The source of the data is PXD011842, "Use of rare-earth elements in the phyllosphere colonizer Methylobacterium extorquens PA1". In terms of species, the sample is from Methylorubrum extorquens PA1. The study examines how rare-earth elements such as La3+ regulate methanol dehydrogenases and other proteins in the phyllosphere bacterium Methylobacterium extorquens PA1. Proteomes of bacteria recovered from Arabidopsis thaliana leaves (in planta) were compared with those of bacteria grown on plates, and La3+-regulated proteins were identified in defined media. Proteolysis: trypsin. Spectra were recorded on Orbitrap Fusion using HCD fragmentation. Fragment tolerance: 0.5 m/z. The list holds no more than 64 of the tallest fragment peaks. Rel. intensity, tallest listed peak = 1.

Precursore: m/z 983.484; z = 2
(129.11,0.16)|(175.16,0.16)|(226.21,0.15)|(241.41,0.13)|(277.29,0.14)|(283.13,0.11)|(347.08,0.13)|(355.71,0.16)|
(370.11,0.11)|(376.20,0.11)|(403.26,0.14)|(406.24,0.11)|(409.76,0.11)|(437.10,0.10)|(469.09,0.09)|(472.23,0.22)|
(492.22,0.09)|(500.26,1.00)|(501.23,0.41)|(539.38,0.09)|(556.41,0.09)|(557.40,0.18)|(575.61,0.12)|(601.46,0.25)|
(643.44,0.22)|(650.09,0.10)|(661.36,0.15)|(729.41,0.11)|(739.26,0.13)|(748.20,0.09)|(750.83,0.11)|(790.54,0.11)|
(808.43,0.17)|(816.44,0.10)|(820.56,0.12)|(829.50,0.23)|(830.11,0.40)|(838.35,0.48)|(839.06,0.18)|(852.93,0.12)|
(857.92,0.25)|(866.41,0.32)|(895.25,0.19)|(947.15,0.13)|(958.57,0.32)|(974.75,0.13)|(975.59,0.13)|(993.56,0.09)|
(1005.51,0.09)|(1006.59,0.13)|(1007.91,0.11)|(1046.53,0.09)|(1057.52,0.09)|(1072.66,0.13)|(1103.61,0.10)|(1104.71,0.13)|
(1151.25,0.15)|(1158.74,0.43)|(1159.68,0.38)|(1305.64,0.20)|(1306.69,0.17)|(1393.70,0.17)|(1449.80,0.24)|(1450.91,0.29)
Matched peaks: y4 (500.26), y15(2+) (838.35), y10 (1158.74), y4+i (501.23), y10+i (1159.68), y8 (958.57), y16(2+) (866.41), y5 (601.46), y13 (1449.80), y7 (829.50), b7-18 (643.44), y11 (1305.64), b9 (895.25), b6-17 (557.40), b8 (808.43), y11+i (1306.69), y1 (175.16), b7 (661.36), y3 (403.26), prec-18(2+) (974.75), b8-18 (790.54), b6-18 (556.41)
First choice: FSGPQGSFSLEDLTPVER
Confidence: 0.99
Other possibilities: nothing close
Modifications: none
Explained intensity: 51%
Bond coverage: 12 of 17
Measured neutral mass: 1964.953 Da